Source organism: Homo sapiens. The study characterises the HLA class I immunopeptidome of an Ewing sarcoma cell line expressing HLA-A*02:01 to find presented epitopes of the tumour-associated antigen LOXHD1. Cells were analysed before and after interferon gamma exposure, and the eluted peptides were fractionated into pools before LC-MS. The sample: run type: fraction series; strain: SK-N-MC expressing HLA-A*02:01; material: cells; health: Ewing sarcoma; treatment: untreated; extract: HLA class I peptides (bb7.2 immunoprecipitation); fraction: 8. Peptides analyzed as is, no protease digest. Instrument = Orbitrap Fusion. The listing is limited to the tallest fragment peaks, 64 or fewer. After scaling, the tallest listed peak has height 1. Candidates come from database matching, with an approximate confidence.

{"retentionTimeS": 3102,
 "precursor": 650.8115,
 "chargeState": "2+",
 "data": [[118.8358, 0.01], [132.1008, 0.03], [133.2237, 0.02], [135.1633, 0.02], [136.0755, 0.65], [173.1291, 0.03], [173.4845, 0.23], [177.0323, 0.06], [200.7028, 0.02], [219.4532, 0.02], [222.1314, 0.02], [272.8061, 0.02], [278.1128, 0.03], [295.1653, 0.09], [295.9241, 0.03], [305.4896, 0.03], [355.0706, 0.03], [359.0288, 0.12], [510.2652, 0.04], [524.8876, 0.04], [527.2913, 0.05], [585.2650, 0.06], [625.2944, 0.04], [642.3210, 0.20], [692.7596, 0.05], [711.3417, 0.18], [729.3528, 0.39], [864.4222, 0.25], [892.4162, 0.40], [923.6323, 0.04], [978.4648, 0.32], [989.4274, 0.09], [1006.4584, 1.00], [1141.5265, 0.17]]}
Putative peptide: RLQEDSYNYL
ID confidence: 0.99
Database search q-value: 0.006
Protein's organism: Homo sapiens
Peak identities:
1006.4584 → b8
136.0755 → Y immonium
892.4162 → b7
729.3528 → b6
978.4648 → a8
864.4222 → a7
642.3210 → b5
711.3417 → b6-H2O
295.1653 → y2
989.4274 → b8-NH3
585.2650 → b9++
527.2913 → b4
625.2944 → b5-NH3
510.2652 → b4-NH3
278.1128 → int YN
132.1008 → y1